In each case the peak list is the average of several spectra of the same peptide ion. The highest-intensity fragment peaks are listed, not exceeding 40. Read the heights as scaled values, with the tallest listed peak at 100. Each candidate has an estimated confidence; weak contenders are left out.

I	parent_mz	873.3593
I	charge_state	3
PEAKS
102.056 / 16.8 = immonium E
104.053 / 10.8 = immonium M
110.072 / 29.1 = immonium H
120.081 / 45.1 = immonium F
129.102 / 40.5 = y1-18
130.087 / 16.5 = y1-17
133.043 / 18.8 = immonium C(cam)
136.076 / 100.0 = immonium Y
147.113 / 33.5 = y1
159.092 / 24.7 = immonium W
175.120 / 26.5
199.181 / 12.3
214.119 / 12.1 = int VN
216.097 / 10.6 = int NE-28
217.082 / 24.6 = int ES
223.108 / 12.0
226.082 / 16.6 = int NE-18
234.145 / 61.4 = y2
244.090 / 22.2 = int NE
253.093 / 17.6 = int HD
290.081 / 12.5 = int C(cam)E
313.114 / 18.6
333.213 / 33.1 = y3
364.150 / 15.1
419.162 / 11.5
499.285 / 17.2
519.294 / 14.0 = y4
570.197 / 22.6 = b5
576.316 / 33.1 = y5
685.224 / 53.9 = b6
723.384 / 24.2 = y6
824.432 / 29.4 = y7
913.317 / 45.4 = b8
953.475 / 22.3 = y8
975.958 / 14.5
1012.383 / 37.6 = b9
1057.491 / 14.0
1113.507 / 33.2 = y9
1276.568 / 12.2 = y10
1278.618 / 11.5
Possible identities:
  N(deam)DAMHDPMVNESYC(cam)ETFGWVSK | very high, 99%
Chemical formula: C112H160N28O39S3; Explained intensity: 85%; Protein's organism: Escherichia coli; Order not shown by the fragments: N1-H5, P7-M8, N10-S12

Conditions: Source organism: Escherichia coli. Fragmentation by HCD.